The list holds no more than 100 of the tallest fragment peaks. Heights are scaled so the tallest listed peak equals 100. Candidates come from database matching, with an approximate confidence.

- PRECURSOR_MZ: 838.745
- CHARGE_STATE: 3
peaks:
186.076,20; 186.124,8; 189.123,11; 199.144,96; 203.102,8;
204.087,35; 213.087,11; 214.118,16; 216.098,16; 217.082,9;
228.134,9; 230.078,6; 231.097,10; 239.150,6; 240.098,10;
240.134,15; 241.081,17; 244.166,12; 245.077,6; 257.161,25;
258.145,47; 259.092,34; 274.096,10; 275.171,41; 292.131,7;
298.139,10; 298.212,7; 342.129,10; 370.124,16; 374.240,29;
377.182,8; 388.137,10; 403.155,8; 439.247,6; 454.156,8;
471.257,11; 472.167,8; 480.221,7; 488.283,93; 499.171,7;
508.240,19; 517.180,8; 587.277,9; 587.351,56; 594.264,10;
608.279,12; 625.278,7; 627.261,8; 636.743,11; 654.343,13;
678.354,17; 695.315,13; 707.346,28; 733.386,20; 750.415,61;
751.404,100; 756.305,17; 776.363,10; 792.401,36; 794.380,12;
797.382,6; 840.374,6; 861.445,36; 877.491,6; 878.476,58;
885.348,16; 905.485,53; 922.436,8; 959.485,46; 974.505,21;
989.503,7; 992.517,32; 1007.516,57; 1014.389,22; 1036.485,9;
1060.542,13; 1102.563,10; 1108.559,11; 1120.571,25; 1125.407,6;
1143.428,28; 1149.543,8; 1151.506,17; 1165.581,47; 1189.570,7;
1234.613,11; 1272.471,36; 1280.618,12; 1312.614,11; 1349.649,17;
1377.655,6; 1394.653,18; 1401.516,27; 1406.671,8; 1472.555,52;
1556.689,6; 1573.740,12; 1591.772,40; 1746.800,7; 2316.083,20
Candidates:
  VVVGEH[+57.0215]NLSQNDGTEQYVNVQK - 0.55
  VVVGE[+57.0215]HNLSQNDGTEQYVNVQK - 0.15
The doubt is over which residue is modified.
Measured neutral mass: 2513.213 Da
Fragment matches, taking the likeliest candidate: 275.171: y2 | 374.240: y3 | 488.283: y4 | 587.351: y5 | 750.415: y6 | 878.476: y7 | 1007.516: y8 | 1108.559: y9 | 1165.581: y10 | 1280.618: y11 | 1394.653: y12 | 2316.083: y20 | 199.144: b2 | 298.212: b3 | 678.354: b6 | 792.401: b7 | 905.485: b8 | 992.517: b9 | 1120.571: b10 | 1234.613: b11 | 1349.649: b12 | 1406.671: b13 | 257.161: y2-H2O | 258.145: y2-NH3 | 471.257: y4-NH3 | 733.386: y6-NH3 | 861.445: y7-NH3 | 989.503: y8-H2O | 1149.543: y20-H2O^2 | 974.505: b9-H2O | 1102.563: b10-H2O | 695.315: b13-NH3^2 | 1746.800: b16-H2O | 877.491: a8 | 186.124: int(VN-CO) | 203.102: int(TE-CO) | 213.087: int(TE-H2O) | 214.118: int(VN) | 216.098: int(SQ) | 228.134: int(NL) | 230.078: int(ND) | 231.097: int(TE) | 292.131: int(QY) | 377.182: int(YVN) | 480.221: int(VGEH[+57.0215])

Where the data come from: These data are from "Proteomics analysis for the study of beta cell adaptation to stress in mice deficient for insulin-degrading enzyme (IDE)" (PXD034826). The analysed material came from Mus musculus. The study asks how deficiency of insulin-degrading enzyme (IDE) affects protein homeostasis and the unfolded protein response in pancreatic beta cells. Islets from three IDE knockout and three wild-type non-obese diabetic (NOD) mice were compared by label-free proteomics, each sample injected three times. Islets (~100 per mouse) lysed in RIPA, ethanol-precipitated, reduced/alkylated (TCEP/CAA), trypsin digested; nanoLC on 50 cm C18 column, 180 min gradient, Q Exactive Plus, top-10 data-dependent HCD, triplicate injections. Conditions of this sample: strain: NOD; material: pancreatic islets. Proteins were digested with trypsin. Processing: isotope clusters collapsed and converted to charge 1; other peaks left as measured.